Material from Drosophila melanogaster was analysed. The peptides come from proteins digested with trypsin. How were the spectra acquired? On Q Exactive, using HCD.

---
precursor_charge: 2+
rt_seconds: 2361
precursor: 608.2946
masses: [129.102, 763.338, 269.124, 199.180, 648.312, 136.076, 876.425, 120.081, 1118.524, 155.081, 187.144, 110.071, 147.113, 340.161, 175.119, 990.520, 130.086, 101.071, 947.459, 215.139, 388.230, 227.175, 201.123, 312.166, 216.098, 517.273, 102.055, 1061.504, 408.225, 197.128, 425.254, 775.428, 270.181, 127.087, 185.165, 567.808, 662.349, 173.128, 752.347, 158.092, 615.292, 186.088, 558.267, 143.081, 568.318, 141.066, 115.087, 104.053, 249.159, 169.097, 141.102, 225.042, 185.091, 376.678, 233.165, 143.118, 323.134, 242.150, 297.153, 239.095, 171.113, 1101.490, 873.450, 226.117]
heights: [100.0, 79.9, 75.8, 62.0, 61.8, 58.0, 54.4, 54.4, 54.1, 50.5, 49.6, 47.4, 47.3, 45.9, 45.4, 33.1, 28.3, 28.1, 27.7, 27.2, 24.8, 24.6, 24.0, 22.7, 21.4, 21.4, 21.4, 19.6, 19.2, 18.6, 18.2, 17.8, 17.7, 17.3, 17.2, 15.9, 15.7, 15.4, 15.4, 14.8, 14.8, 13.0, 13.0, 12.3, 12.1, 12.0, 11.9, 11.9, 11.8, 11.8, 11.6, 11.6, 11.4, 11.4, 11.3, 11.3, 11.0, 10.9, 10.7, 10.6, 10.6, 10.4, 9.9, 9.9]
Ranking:
1) PGNALDMEAAAR [confident, 99%]
Formula: C49H82N16O18S | Precursor mass error: +2.7 ppm | Explained intensity: 40% | Cleavages seen: 9 of 11 | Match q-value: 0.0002 | Source protein: Exosome complex exonuclease RRP44 (Dis3-RA, I1WYH0) | Taxon: Drosophila melanogaster | Measured neutral mass: 1214.575 Da
Fragment matches: {"175.119": "y1+", "388.230": "y4+", "517.273": "y5+", "648.312": "y6+", "763.338": "y7+", "876.425": "y8+", "947.459": "y9+", "1061.504": "y10+", "1118.524": "y11+", "155.081": "b2+", "269.124": "b3+", "340.161": "b4+", "158.092": "y1-NH3+", "1101.490": "y11-NH3+", "323.134": "b4-NH3+", "127.087": "a2+", "312.166": "a4+", "102.055": "imm(E)", "104.053": "imm(M)"}